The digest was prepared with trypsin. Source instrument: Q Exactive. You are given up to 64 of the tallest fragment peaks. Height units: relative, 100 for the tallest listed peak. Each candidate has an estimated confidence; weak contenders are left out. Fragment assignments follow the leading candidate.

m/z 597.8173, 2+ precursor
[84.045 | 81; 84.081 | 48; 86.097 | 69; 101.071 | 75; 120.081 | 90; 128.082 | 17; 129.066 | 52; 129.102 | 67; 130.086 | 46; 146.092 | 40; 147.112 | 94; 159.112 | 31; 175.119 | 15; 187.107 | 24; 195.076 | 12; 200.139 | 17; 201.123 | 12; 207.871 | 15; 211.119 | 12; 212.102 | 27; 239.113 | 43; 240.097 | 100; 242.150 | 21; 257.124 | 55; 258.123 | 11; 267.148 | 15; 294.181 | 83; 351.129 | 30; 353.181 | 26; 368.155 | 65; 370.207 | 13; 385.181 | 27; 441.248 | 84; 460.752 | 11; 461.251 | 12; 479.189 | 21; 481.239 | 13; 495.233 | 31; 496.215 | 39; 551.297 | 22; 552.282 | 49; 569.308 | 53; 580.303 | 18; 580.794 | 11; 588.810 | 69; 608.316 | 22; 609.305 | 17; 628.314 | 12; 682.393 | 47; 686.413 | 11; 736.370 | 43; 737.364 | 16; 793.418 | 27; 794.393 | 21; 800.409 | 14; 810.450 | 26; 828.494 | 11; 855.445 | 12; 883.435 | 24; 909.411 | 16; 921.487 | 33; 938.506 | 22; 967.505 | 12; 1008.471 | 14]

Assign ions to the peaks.
147.112 -> y1+ +K | 294.181 -> y2+ +F | 441.248 -> y3+ +F | 569.308 -> y4+ +Q | 682.393 -> y5+ +I | 810.450 -> y6+ +Q | 938.506 -> y7+ +Q | 257.124 -> b2+ +QQ | 385.181 -> b3+ +Q | 129.102 -> y1-H2O+ | 130.086 -> y1-NH3+ | 551.297 -> y4-H2O+ | 552.282 -> y4-NH3+ | 793.418 -> y6-NH3+ | 921.487 -> y7-NH3+ | 239.113 -> b2-H2O+ | 240.097 -> b2-NH3+ | 368.155 -> b3-NH3+ | 495.233 -> b4-H2O+ | 496.215 -> b4-NH3+ | 608.316 -> b5-H2O+ | 736.370 -> b6-H2O+ | 883.435 -> b7-H2O+ | 101.071 -> a1+ | 588.810 -> prec-H2O++ | 242.150 -> internal QI | 370.207 -> internal QQI | 84.045 -> immonium Q-NH3 | 84.081 -> immonium K-NH3 | 86.097 -> immonium L/I | 120.081 -> immonium F

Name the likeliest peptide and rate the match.
- QQQQIQFFK, probability 0.99

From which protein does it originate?
DoxX family protein (RAM_47365, A0A9R0UGY9), residues 106 to 114.

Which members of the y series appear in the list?
y1, y2, y3, y4, y5, y6 and y7.

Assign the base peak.
mz=240.097; ion=b2-NH3+; description=the first 2 residues (QQ), charge 1+ after loss of ammonia

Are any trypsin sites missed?
It has none.